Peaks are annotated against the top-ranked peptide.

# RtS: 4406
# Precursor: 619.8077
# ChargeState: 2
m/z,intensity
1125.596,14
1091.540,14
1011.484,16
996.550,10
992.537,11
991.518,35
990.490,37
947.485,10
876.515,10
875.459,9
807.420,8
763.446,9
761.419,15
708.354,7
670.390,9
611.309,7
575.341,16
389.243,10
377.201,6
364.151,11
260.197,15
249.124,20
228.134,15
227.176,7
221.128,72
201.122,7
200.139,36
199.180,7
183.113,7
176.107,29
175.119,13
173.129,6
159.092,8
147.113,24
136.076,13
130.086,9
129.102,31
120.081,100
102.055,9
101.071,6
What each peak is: y1 +K (147.113); y2 +L (260.197); y3 +E (389.243); y5 +SV (575.341); y6 +W (761.419); y7 +N (875.459); y8 +D (990.490); y9 +T (1091.540); b2 +FT (249.124); b3 +D (364.151); y1-H2O (129.102); y1-NH3 (130.086); a2 (221.128); imm(E) (102.055); imm(F) (120.081); imm(W) (159.092)
Shortlist:
1. FTDNWSVELK 90%
Molecular formula: C57H83N13O18
Monoisotopic mass: 1237.5979 Da
Matched intensity: 57%
Measured neutral mass: 1237.601 Da
Order not fixed by the main ion series: S6-V7

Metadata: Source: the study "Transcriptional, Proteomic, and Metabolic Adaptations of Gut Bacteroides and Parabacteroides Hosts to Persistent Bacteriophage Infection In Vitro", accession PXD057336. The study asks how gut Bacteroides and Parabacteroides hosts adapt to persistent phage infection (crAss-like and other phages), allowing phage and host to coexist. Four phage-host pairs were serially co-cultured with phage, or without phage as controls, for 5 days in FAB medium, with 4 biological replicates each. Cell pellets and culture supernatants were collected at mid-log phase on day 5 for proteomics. Cleaved with trypsin. The fragmentation method was HCD, and the measurements were made on Orbitrap Exploris 480.